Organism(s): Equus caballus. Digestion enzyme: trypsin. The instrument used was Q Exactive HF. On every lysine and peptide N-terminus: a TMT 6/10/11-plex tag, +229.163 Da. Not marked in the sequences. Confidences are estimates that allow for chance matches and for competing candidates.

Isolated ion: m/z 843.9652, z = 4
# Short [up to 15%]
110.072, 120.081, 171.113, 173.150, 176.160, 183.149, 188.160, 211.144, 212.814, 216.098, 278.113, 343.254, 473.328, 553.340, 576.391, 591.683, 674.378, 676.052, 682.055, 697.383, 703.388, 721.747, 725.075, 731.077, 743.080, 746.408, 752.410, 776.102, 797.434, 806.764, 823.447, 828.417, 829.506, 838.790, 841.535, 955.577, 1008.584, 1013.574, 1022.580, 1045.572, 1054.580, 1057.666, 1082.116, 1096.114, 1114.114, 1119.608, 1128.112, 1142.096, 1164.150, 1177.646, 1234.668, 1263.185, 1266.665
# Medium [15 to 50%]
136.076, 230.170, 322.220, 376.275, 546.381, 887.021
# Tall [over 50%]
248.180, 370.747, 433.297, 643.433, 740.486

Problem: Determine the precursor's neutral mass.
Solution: 3371.832 Da, calculated as (m/z − 1.00728) × 4.

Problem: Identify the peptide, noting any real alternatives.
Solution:
- LKEVEKQDDM[+15.9949]TSFYNTPPLGK, 99%

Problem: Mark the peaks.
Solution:
* 120.081 = immonium F
* 136.076 = immonium Y
* 171.113 = int. LG
* 183.149 = int. PL-CO
* 211.144 = int. PL
* 216.098 = int. NT
* 230.170 = whole tag
* 278.113 = int. YN
* 322.220 = y4++
* 343.254 = b1+
* 370.747 = y5++
* 376.275 = y1+
* 433.297 = y2+
* 546.381 = y3+
* 553.340 = b8+++
* 591.683 = b9+++
* 643.433 = y4+
* 674.378 = b11+++
* 703.388 = b12+++
* 740.486 = y5+
* 752.410 = b13+++
* 806.764 = b14+++
* 829.506 = b8++
* 841.535 = y6+
* 887.021 = b9++
* 955.577 = y7+
* 1045.572 = b12-H2O++
* 1054.580 = b12++
* 1057.666 = b5+
* 1119.608 = b13-NH3++
* 1128.112 = b13++
* 1266.665 = b15++